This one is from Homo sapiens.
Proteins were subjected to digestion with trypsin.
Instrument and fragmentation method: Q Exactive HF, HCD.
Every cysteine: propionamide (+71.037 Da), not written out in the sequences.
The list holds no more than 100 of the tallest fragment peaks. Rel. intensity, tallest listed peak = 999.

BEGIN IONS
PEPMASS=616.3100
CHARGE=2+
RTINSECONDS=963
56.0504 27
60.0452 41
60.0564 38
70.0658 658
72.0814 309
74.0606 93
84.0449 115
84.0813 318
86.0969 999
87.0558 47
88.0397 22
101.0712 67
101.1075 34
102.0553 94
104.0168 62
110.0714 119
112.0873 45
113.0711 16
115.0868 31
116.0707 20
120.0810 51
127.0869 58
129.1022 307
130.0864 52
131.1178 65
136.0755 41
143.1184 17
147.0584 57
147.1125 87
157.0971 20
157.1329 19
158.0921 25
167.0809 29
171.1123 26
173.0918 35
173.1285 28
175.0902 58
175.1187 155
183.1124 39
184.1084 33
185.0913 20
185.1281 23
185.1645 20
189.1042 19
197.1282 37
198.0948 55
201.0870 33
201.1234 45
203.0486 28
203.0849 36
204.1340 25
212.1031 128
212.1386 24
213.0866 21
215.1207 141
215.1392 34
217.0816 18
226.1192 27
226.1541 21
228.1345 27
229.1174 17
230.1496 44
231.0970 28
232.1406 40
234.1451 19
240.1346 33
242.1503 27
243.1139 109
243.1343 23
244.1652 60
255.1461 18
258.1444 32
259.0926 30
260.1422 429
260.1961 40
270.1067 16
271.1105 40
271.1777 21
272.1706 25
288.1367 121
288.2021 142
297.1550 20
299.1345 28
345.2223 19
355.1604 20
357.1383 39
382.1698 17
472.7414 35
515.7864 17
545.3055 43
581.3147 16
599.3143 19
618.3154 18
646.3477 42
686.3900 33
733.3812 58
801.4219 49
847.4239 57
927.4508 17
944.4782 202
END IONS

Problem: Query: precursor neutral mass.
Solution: 1230.605 Da = 2 × (m/z − 1.00728).

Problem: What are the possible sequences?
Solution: LCPNSTGAEIR
Chance of being right: 0.99

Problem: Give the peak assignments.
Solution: {"y1": 175.1187, "y2": 288.2021, "y5": 545.3055, "y6": 646.3477, "y7": 733.3812, "y8": 847.4239, "y9": 944.4782, "y9 2+": 472.7414, "b2": 288.1367, "y1-NH3": 158.0921, "y2-NH3": 271.1777, "y9-NH3": 927.4508, "a2": 260.1422, "int(AE-CO)": 173.0918, "int(PN-CO)": 184.1084, "int(AE)": 201.0870, "int(PN)": 212.1031, "int(EI-CO)": 215.1392, "int(EI)": 243.1343, "int(PNS)": 299.1345, "imm(S)": 60.0452, "imm(P)": 70.0658, "imm(T)": 74.0606, "imm(E-H2O)": 84.0449, "imm(L/I)": 86.0969, "imm(N)": 87.0558, "imm(E)": 102.0553, "imm(R-NH3)": 112.0873}